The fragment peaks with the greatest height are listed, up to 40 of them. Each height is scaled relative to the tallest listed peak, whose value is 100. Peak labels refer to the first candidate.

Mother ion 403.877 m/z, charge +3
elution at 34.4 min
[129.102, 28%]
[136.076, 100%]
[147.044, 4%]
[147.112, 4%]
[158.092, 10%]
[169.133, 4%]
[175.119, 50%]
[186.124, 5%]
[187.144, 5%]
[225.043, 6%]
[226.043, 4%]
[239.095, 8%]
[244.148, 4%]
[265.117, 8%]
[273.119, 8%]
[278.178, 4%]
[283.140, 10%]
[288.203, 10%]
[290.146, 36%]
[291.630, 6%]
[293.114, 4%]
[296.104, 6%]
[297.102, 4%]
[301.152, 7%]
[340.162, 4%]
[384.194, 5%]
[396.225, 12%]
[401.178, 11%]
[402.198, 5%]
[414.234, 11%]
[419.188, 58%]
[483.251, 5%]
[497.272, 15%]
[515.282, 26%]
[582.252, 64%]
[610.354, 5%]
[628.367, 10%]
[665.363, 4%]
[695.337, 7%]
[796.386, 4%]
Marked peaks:
y1+	175.119
y2+	290.146
y3+	419.188
y4+	582.252
y4++	291.630
y5+	695.337
b3+	402.198
b4+	515.282
b5+	628.367
y1-NH3+	158.092
y2-NH3+	273.119
y3-H2O+	401.178
b4-H2O+	497.272
b5-H2O+	610.354
int YE-CO	265.117
int YE	293.114
imm. Y	136.076
Rank 1: QK[Carboxymethyl]SILYEDR (uncertain, 45%); or QK[Carboxymethyl]SILYDER (outside chance, 25%)
The order of two neighbouring residues is in doubt.

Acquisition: The sample was prepared from Homo sapiens. Lens regions homogenized and split into water-soluble, urea-soluble and urea-insoluble fractions; reduced, alkylated, trypsin-digested, STAGE-tip cleaned; nanoLC C18 90-min gradient, Q Exactive Plus, data-dependent HCD MS/MS. Sample details: material: lens fiber cells; extract: urea-soluble fraction; lens region: inner nucleus. Protein digestion was performed with trypsin. Precursors were fragmented using HCD.